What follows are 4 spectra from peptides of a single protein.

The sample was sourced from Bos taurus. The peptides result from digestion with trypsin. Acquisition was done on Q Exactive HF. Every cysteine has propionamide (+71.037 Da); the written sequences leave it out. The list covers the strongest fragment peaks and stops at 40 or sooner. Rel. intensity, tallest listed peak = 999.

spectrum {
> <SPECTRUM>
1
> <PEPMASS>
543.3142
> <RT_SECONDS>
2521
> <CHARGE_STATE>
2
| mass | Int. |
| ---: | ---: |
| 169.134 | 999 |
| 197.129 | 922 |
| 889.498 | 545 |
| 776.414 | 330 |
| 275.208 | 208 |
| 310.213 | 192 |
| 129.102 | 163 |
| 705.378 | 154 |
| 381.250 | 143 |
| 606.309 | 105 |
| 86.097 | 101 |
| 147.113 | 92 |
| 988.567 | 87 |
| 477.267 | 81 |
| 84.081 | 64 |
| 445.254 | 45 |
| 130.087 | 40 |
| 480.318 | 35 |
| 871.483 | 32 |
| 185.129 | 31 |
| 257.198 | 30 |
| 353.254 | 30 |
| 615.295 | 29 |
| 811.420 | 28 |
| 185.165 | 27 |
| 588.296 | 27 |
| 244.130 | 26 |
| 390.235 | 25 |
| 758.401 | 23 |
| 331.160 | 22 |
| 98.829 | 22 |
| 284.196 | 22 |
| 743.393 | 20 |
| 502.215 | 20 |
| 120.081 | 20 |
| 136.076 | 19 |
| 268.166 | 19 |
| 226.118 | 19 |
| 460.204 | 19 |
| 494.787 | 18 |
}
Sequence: PVIAVESDKK
Reliability: firm, 99%
Not ruled out: nothing close
What each peak is:
169.13: a2
197.13: b2
889.50: y8
776.41: y7
275.21: y2
310.21: b3
129.10: y1-H2O
705.38: y6
381.25: b4
606.31: y5
86.10: imm. L/I
147.11: y1
988.57: y9
477.27: y4
84.08: imm. K-NH3
445.25: y8++
130.09: y1-NH3
480.32: b5
871.48: y8-H2O
185.13: int IA
257.20: y2-H2O
353.25: a4
811.42: b8
588.30: y5-H2O
244.13: int DK
390.24: y3
758.40: y7-H2O
331.16: int SDK
284.20: int VIA
460.20: int ESDK
494.79: y9++

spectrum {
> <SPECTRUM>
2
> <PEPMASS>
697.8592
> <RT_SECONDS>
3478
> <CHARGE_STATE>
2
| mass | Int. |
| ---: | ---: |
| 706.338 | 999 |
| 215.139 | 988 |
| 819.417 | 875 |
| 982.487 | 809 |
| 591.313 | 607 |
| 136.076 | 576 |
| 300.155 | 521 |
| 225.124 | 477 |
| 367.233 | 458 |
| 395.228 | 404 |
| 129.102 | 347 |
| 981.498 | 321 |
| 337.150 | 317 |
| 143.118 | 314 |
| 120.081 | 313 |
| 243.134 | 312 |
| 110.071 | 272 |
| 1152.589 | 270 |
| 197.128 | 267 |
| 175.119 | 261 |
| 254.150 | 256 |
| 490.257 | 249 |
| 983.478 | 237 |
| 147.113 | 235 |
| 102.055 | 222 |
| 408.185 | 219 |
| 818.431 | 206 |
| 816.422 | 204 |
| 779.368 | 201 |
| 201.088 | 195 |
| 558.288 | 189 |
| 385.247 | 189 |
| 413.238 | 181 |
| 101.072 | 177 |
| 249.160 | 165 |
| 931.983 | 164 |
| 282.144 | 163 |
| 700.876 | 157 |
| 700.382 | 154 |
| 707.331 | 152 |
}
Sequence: ELGLYLN(+0.98)TSGQAK
Reliability: firm, 99%
Not ruled out: nothing close
What each peak is:
706.34: y7
215.14: a2
819.42: y8
982.49: y9
591.31: y6
136.08: imm. Y
300.16: b3
225.12: b2-H2O
395.23: b4-H2O
129.10: y1-H2O
243.13: b2
1152.59: y11
490.26: y5
147.11: y1
102.06: a1
558.29: b5-H2O
385.25: a4
413.24: b4
101.07: imm. Q
282.14: b3-H2O

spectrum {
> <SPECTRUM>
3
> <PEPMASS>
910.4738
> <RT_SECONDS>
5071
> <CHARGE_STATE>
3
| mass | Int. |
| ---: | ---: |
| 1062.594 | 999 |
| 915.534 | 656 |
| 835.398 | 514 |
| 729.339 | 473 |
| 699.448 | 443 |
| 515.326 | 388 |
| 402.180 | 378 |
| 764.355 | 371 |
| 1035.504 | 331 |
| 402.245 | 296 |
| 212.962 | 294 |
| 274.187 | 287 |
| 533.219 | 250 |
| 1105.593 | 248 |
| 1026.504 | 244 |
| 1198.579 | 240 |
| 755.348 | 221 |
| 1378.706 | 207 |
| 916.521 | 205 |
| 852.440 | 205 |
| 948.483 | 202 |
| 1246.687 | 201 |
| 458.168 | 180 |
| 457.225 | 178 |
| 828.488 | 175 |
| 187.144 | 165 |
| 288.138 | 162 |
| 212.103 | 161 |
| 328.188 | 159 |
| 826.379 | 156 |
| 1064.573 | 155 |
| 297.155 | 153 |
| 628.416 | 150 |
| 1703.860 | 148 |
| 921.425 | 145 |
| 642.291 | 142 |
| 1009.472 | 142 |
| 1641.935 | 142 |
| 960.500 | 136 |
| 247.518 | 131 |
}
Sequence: ICNMPVPSLPNMDAIFSEALLQVR
Reliability: good, 90%
Not ruled out: nothing close
What each peak is:
1062.59: y9
915.53: y8
729.34: b6
699.45: y6
515.33: y4
402.18: b3
402.25: y3
274.19: y2
533.22: b4
1026.50: b9
852.44: y15++
458.17: int PNMD
828.49: y7
288.14: b2
212.10: int PN
826.38: b7
628.42: y5
1703.86: y15
642.29: int PNMDAI
1009.47: b9-NH3

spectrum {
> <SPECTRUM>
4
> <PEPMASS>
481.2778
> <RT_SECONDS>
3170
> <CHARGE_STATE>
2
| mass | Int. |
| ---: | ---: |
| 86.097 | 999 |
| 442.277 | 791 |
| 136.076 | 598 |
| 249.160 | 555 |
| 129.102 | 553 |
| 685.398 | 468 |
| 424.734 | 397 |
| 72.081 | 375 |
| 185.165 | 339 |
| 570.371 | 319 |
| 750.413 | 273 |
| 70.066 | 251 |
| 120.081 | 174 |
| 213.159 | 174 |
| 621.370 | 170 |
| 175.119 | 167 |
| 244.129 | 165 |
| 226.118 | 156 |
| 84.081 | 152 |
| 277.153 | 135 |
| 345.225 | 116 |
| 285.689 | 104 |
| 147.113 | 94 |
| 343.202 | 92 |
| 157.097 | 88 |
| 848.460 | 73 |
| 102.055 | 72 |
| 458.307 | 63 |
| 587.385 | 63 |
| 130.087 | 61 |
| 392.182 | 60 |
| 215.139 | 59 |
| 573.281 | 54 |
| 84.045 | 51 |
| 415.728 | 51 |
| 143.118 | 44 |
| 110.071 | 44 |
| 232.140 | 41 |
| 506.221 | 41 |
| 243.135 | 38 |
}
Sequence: LYDKPLGR
Reliability: firm, 99%
Not ruled out: nothing close
What each peak is:
86.10: imm. L/I
442.28: y4
136.08: imm. Y
249.16: a2
685.40: y6
424.73: y7++
570.37: y5
70.07: imm. P
175.12: y1
244.13: int DK
84.08: imm. K-NH3
277.15: b2
345.23: y3
285.69: y5++
343.20: y6++
848.46: y7
392.18: b3
415.73: y7-H2O++
232.14: y2

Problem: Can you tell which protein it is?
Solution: Peroxisomal bifunctional enzyme (EHHADH, A0AAA9SND8).

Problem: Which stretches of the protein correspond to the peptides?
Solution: ICNMPVPSLPNMDAIFSEALLQVR (198-221), ELGLYLNTSGQAK (254-266), PVIAVESDKK (322-331), LYDKPLGR (581-588).

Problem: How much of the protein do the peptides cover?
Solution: 55 of 723 residues, which is 8%.